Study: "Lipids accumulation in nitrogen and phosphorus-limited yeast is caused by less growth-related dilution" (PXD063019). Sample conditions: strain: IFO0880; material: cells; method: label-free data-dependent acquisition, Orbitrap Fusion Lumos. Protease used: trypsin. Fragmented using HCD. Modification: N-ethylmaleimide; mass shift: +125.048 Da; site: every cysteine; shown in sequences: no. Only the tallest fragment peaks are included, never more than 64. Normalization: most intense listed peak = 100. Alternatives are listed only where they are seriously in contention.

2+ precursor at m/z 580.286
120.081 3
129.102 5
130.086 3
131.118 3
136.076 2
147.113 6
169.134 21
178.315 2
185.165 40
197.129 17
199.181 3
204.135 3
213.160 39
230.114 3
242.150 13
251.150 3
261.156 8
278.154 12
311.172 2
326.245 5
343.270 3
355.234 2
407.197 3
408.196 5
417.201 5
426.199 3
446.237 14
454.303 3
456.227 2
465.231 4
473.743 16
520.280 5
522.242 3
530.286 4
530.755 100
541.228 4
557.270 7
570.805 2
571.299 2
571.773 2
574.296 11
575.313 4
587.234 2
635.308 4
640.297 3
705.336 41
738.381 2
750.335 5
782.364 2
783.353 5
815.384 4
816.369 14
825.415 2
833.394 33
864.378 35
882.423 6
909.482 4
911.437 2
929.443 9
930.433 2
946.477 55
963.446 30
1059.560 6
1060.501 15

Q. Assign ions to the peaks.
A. 147.113: y1; 278.154: y2; 407.197: y3; 520.280: y4; 635.308: y5; 750.335: y6; 864.378: y7; 963.446: y8; 1060.501: y9; 530.755: y9++; 197.129: b2; 640.297: b6; 882.423: b8; 129.102: y1-H2O; 130.086: y1-NH3; 522.242: y9-NH3++; 169.134: a2; 571.773: p-NH3++; 311.172: internal PVN; 426.199: internal PVND; 541.228: internal PVNDD

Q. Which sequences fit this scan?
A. VPVNDDIEMK - firm

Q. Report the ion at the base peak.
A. Peak at m/z 530.755, assigned y9++: the last 9 residues (PVNDDIEMK), charge 2+.

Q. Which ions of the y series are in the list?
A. y1, y2, y3, y4, y5, y6, y7, y8 and y9.

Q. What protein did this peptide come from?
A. RHTO0S07e02872g1_1 (RHTO0S_07e02872g, A0A061AYE0, Rhodotorula toruloides), residues 10 to 19 (not unique: other genes encoding it, 1).